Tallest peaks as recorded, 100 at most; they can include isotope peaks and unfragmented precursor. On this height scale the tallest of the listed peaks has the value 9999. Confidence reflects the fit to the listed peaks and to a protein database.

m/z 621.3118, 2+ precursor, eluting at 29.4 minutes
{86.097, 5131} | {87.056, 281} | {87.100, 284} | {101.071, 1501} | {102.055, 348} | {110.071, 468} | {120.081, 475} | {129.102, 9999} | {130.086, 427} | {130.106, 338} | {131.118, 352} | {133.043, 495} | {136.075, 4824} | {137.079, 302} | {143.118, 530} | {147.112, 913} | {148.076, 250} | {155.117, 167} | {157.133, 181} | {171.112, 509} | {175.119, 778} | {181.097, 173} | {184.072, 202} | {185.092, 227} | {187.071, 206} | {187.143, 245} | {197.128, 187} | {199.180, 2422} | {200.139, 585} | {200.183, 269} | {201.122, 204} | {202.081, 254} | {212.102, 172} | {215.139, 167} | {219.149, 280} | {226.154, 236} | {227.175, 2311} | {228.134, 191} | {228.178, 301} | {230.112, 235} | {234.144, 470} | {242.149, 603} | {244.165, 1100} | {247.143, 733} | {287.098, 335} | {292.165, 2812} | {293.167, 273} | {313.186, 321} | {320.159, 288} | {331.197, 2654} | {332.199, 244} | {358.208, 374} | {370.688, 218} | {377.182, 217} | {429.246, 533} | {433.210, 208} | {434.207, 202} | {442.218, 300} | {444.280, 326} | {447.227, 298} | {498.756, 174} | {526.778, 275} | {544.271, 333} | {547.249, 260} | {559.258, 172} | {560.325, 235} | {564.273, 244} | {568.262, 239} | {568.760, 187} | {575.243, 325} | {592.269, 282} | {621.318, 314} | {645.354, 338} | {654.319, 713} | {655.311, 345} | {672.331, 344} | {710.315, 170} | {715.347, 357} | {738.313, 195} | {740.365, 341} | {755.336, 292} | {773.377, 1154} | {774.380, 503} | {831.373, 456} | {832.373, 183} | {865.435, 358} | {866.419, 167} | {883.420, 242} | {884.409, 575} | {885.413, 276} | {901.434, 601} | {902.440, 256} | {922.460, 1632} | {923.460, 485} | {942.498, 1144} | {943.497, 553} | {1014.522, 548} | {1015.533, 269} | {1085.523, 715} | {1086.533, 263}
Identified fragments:
m/z 147.11: y1
m/z 234.14: y2
m/z 331.20: y3
m/z 444.28: y4
m/z 645.35: y6
m/z 865.44: y8
m/z 922.46: y9
m/z 1085.52: y10
m/z 320.16: b2
m/z 377.18: b3
m/z 434.21: b4
m/z 130.09: y1-NH3
m/z 313.19: y3-H2O
m/z 129.10: a1
m/z 292.17: a2
m/z 184.07: SN-H2O internal
m/z 185.09: PS internal
m/z 200.14: NL-CO internal
m/z 202.08: SN internal
m/z 228.13: NL internal
m/z 86.10: L/I immonium
m/z 87.06: N immonium
m/z 136.08: Y immonium
m/z 87.10: L/I immonium isotope
m/z 130.11: a1 isotope
m/z 137.08: Y immonium isotope
m/z 293.17: a2 isotope
m/z 332.20: y3 isotope
m/z 923.46: y9 isotope
m/z 1086.53: y10 isotope
Candidates, best first:
1) [Carbamidomethyl]-VYGGYSNLPSK - 0.90
Modifications: carbamidomethylation on the N-terminus | Monoisotopic mass: 1240.6088 Da | Bond coverage: 9 of 10 | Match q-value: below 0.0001 | Source protein: EF-hand domain-containing protein (PHATRDRAFT_54954, B7G8H4) | Species: Phaeodactylum tricornutum | Order not shown by the fragments: S6-N7

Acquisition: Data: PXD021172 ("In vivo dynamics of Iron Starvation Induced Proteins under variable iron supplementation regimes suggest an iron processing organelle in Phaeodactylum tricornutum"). Organism of origin: Phaeodactylum tricornutum. Sample conditions: material: cells. Peptides were produced with trypsin as the protease. MS/MS acquired on Q Exactive Plus.